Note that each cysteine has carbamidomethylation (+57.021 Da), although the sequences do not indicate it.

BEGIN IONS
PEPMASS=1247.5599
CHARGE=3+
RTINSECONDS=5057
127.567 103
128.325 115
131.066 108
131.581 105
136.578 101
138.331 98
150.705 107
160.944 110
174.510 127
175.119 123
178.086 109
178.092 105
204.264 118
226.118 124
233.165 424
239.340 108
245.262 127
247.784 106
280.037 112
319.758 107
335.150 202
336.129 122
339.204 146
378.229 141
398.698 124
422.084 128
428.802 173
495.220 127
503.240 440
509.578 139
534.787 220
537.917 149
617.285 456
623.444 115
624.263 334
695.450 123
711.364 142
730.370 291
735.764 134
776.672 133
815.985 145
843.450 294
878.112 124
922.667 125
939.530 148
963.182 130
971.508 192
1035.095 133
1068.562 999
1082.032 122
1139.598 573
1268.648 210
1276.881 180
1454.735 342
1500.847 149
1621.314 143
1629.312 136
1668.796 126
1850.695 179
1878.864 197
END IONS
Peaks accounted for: {"y1": 175.119, "internal-PQ": 226.118, "a2": 233.165, "y2": 335.150, "internal-PQI": 339.204, "internal-PDPNA": 495.220, "y4": 503.240, "y9^2": 534.787, "y5": 617.285, "internal-PDPNAE": 624.263, "y6": 730.370, "y7": 843.450, "y8": 971.508, "y9": 1068.562, "y10": 1139.598, "y11": 1268.648, "y12": 1454.735}
Best hit: FIPDPNAEKPDDWNEDTDGEWEAPQILNPACR picked at isotope +1, high, 90%
Mods: only the fixed ones; Formula: C163H235N43O57S; Calculated monoisotopic mass: 3738.6533 Da; Share of listed intensity explained: 50%; Cleavages seen: 11 of 31; Taxon: Homo sapiens; Neutral mass: 3739.658 Da (M+1 peak); Residues whose order the peaks leave open: F1-E20, P29-A30

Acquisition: Organism: Homo sapiens. The sample: clinical group: histologically normal; time: fetal; material: liver; extract: basic reversed-phase peptide fractionation; method: basic reversed-phase fractionation, LTQ Orbitrap Elite; fraction: 08. Proteins were subjected to digestion with trypsin. Peptides were fragmented with HCD.